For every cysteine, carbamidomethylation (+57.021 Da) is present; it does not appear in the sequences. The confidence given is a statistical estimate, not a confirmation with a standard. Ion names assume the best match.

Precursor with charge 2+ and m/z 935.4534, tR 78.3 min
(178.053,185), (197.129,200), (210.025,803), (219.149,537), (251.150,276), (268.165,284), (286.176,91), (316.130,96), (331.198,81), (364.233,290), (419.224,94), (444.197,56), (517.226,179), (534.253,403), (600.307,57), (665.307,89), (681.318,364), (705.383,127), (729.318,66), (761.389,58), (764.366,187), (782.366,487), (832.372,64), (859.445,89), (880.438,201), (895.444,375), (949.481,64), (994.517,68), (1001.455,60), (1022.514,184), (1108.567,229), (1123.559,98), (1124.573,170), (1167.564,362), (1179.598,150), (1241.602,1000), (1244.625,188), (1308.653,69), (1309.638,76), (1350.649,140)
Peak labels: a(2) = 219.149, y(4) = 419.224, y(5)-NH3 = 517.226, y(5) = 534.253, y(6) = 681.318, y(7)-H2O = 764.366, y(7) = 782.366, y(8) = 895.444, y(9) = 994.517, y(10) = 1108.567, y(11) = 1179.598, y(12) = 1308.653
Hits:
1. FVSNNEANVLTFN(+0.98)TNGK, 65%
2. FVSNNEANVLTFNTN(+0.98)GK, 30%
The doubt is over which residue is modified.
Precursor neutral mass: 1868.892 Da

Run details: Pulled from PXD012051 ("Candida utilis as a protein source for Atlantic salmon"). The sample was obtained from Salmo salar. Sample details: material: blood plasma. The enzyme used for digestion was trypsin. Acquisition was done on Q Exactive.